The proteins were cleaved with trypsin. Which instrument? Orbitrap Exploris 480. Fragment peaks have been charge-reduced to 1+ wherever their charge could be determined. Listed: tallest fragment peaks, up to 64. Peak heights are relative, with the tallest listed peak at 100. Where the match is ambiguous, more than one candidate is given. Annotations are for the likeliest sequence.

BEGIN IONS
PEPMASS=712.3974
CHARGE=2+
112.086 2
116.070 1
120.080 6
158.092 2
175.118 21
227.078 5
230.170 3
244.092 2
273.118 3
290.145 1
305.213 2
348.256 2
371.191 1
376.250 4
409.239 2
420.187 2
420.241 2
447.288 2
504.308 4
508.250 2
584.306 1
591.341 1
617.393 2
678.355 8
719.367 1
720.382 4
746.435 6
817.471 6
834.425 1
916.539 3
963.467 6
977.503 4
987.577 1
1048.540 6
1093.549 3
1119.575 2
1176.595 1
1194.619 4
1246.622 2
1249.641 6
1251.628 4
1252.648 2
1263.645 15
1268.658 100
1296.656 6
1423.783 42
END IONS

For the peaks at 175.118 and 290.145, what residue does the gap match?
The observed gap, 115.027, agrees with the residue mass of aspartate (D), 115.027.

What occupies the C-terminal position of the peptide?
Arginine [R].

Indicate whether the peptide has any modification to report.
Yes; a TMTpro tag on the N-terminus.

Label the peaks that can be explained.
112.086 (immonium R-NH3), 120.080 (immonium F), 158.092 (y1-NH3), 175.118 (y1), 273.118 (y2-NH3), 290.145 (y2), 305.213 (whole tag), 348.256 (a1), 371.191 (internal-AGIE), 376.250 (b1), 420.187 (y3-NH3), 447.288 (b2), 504.308 (b3), 508.250 (y4), 617.393 (b4), 678.355 (y6), 746.435 (b5), 817.471 (b6), 916.539 (b7), 977.503 (y9), 987.577 (b8), 1048.540 (y10), 1423.783 (precursor)

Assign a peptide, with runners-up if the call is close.
[TMTpro]-AAGIEAVAFDR - very strong, 99%

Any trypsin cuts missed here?
Zero.